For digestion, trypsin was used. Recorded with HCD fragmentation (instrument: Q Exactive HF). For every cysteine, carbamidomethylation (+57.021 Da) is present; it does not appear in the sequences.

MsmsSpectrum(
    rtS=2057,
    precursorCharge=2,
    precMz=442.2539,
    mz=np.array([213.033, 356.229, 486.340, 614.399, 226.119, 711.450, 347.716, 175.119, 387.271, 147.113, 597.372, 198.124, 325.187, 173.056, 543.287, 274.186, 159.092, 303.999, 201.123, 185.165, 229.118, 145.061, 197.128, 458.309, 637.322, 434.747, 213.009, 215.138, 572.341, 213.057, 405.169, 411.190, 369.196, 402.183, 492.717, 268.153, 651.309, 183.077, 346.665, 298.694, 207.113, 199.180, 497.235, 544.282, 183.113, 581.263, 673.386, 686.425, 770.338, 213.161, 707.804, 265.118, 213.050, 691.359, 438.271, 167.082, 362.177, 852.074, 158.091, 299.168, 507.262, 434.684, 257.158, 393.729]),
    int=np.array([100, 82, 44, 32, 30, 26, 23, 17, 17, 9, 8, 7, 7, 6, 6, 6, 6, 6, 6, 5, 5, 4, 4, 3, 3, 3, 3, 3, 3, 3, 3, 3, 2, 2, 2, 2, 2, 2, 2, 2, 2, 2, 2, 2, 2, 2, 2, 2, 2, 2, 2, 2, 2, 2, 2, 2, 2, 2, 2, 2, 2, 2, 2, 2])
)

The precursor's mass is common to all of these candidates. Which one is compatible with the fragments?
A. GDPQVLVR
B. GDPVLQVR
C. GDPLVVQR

Answer: A
Matching the b and y ions to the spectrum gives 9 for A, 6 for B and 5 for C.

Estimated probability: 0.99
Explained peaks: y6(2+) at 356.229, y4 at 486.340, y5 at 614.399, internal PQ at 226.119, y6 at 711.450, y6-NH3(2+) at 347.716, y1 at 175.119, y3 at 387.271, y5-NH3 at 597.372, internal PQ-CO at 198.124, internal PQV at 325.187, b2 at 173.056, y2 at 274.186, internal VL-CO at 185.165, a2 at 145.061, b5 at 497.235, internal VL at 213.161, internal PQVL at 438.271, y1-NH3 at 158.091, y2-NH3 at 257.158